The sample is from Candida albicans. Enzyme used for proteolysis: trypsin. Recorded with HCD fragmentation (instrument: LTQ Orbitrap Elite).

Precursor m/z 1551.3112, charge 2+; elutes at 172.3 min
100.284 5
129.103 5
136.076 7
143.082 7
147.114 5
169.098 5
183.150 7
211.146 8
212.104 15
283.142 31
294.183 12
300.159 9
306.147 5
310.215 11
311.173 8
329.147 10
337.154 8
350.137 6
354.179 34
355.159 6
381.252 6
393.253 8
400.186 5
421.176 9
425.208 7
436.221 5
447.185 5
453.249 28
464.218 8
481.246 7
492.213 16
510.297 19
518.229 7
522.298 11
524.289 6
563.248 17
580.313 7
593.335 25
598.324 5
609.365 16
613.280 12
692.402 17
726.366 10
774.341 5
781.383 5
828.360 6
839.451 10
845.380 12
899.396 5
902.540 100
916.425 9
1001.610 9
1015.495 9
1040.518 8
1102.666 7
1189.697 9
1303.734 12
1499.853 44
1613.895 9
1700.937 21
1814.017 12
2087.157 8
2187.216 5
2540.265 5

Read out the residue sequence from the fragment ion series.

The 2+ precursor ion, m/z 1551.3112, has neutral mass 3100.608 Da.

The y ladder begins at 19.018 (water plus a proton) and is read from the C-terminus:
y1 147.114: +128.096 = K
y2 294.183: +147.069 = F
y3 393.253: +99.070 = V
y4 522.298: +129.045 = E
y5 593.335: +71.037 = A
y6 692.402: +99.067 = V
y8 902.540: +210.138 = a gap that fits L/I + P (order open)
y9 1001.610: +99.070 = V
y10 1102.666: +101.056 = T
y11 1189.697: +87.031 = S
y12 1303.734: +114.037 = N
y14 1499.853: +196.119 = a gap that fits P + V (order open)
y15 1613.895: +114.042 = N
y16 1700.937: +87.042 = S
y17 1814.017: +113.080 = L/I
Gap from the last y ion to MH+: 1287.60 = a gap, left open

Stepping through the b ions from the N-terminus, beginning from a proton (1.007):
b2 143.082: +142.075 = possibly A + A
b ion 329.147: +186.065 = a gap that fits W, or A + D, or E + G (order open)
b ion 492.213: +163.066 = Y
b ion 563.248: +71.035 = A
b ion 774.341: +211.093 = a gap that fits N + P (order open)
b ion 845.380: +71.039 = A
b ion 916.425: +71.045 = A
b ion 1015.495: +99.070 = V

The complement of y 1814.017 lies 273.11 from b 1015.495: a gap that fits C(+57.02) + L/I, or S + W (order open)

Sequence with mass gaps: (142.075 Da)(186.065 Da)YA(211.093 Da)AAV(273.11 Da)LSN(196.119 Da)NSTV(210.138 Da)VAEVFK. Any L could be I.

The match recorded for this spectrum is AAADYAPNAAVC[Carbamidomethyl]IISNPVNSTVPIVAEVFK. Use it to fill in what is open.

AA weighs 142.074, for the gap of 142.075.
AD weighs 186.064, for the gap of 186.065.
PN weighs 211.096, for the gap of 211.093.
C[Carbamidomethyl]I weighs 273.115, for the gap of 273.11.
PV weighs 196.121, for the gap of 196.119.
PI weighs 210.137, for the gap of 210.138.
The whole peptide comes to 3100.590 Da, against 3100.608 measured.

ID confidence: 99%
Peaks accounted for:
y1 147.114
y2 294.183
y3 393.253
y4 522.298
y5 593.335
y6 692.402
y8 902.540
y9 1001.610
y10 1102.666
y11 1189.697
y12 1303.734
y14 1499.853
y15 1613.895
y16 1700.937
y17 1814.017
y19 2087.157
b2 143.082
b4 329.147
b5 492.213
b6 563.248
b8 774.341
b9 845.380
b10 916.425
b11 1015.495
y1-H2O 129.103
b9-NH3 828.360
b10-NH3 899.396
a5 464.218
internal-AP 169.098
internal-PI-CO 183.150
internal-PI 211.146
internal-PN 212.104
internal-APN 283.142
internal-VAE 300.159
internal-VPI 310.215
internal-NPV 311.173
internal-ADY 350.137
internal-APNA 354.179
internal-PIVA 381.252
internal-AADY 421.176
internal-PNAAV 453.249
internal-PIVAE 510.297
internal-PVNSTV 598.324
internal-PIVAEV 609.365
internal-PNAAVC[Carbamidomethyl] 613.280
imm. Y 136.076